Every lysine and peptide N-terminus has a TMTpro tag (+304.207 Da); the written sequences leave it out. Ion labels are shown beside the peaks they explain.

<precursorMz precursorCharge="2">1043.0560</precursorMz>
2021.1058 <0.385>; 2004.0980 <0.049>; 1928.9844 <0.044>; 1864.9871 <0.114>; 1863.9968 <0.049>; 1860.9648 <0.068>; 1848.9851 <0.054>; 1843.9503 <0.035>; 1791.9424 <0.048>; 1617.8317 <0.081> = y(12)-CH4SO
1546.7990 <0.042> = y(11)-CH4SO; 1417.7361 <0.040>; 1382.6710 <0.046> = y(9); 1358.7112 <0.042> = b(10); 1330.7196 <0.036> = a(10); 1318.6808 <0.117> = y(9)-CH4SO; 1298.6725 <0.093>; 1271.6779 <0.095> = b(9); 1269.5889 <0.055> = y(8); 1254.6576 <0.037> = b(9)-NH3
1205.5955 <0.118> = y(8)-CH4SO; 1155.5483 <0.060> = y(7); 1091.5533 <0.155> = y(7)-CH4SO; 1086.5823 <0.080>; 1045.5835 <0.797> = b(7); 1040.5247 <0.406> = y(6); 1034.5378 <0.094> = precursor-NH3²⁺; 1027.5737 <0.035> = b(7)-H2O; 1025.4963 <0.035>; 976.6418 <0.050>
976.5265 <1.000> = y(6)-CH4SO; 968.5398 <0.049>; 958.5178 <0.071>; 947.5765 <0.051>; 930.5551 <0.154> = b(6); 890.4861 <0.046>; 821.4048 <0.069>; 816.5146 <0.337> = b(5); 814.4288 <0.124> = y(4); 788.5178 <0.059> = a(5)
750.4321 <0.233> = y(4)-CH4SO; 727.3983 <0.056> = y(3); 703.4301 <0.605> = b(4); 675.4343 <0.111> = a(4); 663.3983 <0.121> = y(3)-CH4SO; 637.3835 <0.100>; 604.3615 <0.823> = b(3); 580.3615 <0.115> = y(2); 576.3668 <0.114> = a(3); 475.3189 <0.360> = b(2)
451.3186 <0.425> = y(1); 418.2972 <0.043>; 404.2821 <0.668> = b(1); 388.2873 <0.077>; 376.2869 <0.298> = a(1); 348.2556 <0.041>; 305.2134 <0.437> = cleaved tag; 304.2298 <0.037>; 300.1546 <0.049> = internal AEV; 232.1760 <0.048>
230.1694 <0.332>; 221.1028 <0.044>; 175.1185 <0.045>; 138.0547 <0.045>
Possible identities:
1. VAEVLNDPESM(+15.99)EK [very high, 99%]
PTMs: oxidation on M11 | Mass error: +0.9 ppm | Intensity explained: 79% | Bonds covered: 11 of 12 | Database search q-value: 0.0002 | Protein: Kinesin light chain 1 (Klc1, O88447) | Location: 505-517 | Order not fixed by the main ion series: P8-E9

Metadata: Species: Mus musculus. Sample details: strain: C57BL/6J; genotype: wild type; mixed in run: ages 6, 15, 24 and 30 months. Proteins were cut into peptides with trypsin. Which instrument? Orbitrap Fusion Lumos.